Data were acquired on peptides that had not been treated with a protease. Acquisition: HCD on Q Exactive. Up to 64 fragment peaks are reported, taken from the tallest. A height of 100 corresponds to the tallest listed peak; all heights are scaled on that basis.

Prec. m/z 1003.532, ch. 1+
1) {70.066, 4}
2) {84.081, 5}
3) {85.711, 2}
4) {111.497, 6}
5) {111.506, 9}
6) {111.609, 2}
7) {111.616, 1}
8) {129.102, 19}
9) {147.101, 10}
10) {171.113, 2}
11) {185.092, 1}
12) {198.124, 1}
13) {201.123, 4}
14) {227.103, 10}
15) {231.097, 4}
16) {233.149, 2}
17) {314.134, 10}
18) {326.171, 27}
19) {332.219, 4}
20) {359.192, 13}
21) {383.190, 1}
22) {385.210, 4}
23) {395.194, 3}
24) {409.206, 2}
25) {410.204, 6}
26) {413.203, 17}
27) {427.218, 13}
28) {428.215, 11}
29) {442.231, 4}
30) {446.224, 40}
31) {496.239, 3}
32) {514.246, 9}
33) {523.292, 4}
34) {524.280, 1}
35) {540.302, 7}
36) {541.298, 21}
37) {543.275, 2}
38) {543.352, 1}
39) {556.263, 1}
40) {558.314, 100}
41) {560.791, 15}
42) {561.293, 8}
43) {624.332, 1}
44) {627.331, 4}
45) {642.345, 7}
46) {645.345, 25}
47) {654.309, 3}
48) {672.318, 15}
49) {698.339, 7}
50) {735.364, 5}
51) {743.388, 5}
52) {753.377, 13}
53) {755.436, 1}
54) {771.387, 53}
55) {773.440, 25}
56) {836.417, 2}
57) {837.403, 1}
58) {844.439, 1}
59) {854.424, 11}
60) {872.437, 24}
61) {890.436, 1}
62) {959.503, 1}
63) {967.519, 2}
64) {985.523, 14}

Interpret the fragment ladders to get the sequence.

The 1+ precursor at m/z 1003.532 corresponds to a neutral mass of 1002.525 Da.

y ions read from the C-terminal end; the starting point is water plus a proton (19.018):
y2 233.149: +214.131 = a mass that would fit L/I + T
y3 332.219: +99.070 = V
y5 558.314: +226.095 = a mass that would fit E + P
y6 645.345: +87.031 = S
y7 773.440: +128.095 = K
Last y ion to whole peptide (MH+): 230.09 = a mass that would fit E + T, or M + V

Series: b; read from: N-terminus; start: a proton (1.007):
b2 231.097: +230.090 = a mass that would fit E + T, or M + V
b3 359.192: +128.095 = K
b4 446.224: +87.032 = S
b5 543.275: +97.051 = P
b6 672.318: +129.043 = E
b7 771.387: +99.069 = V
b8 872.437: +101.050 = T
Going from the last b ion to the whole peptide (MH+ minus water): 113.08 = L/I

From these steps alone: [230.090 Da]KSPEVTL. Read L as L or I.

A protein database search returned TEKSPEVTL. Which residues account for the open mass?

TE accounts for the 230.090 gap (calc. 230.090).
Peptide mass: 1002.523 Da (calculated).

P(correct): 99%
Peak identities: Imm-P at 70.066, Imm-K-17 at 84.081, int(SP) at 185.092, int(VT) at 201.123, int(PE) at 227.103, b2 at 231.097, y2 at 233.149, int(SPE) at 314.134, int(PEV) at 326.171, y3 at 332.219, b3 at 359.192, int(SPEV) at 413.203, int(PEVT) at 427.218, b4-18 at 428.215, int(EKSP) at 442.231, b4 at 446.224, y5-18 at 540.302, b5 at 543.275, y5 at 558.314, y6-18 at 627.331, y6 at 645.345, b6-18 at 654.309, b6 at 672.318, a7 at 743.388, b7-18 at 753.377, y7-18 at 755.436, b7 at 771.387, y7 at 773.440, a8 at 844.439, b8-18 at 854.424, b8 at 872.437, parent-18 at 985.523